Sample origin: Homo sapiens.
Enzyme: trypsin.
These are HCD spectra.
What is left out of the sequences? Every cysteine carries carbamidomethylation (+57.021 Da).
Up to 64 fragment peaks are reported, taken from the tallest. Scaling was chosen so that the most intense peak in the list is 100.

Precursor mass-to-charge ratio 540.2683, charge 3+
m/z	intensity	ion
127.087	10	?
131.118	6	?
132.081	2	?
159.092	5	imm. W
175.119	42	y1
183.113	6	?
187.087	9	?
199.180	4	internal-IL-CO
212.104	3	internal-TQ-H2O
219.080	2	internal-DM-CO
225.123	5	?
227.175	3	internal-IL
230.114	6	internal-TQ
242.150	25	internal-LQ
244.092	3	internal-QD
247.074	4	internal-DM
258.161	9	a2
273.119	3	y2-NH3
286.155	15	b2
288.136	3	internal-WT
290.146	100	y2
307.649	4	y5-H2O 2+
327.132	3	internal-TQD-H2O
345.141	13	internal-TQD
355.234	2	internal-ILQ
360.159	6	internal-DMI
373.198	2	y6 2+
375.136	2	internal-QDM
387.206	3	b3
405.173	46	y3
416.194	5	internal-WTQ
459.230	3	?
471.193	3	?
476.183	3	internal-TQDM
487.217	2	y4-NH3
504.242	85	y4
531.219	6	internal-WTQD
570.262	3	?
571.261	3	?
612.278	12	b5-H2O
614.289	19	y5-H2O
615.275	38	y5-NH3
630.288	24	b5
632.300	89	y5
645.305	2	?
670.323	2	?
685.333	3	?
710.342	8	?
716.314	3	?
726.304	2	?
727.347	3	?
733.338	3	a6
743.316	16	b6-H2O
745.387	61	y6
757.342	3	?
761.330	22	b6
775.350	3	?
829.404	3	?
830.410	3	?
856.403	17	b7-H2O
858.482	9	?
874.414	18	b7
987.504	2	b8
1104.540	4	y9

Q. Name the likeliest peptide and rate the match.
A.
- VWTQDMILQVDDR: almost certain, 99%

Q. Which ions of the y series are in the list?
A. y1, y2, y3, y4, y5, y6 and y9.

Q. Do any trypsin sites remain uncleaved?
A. Count: 0.

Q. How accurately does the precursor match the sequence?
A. The calculated value is m/z 540.2680, and the resulting error is +0.6 ppm.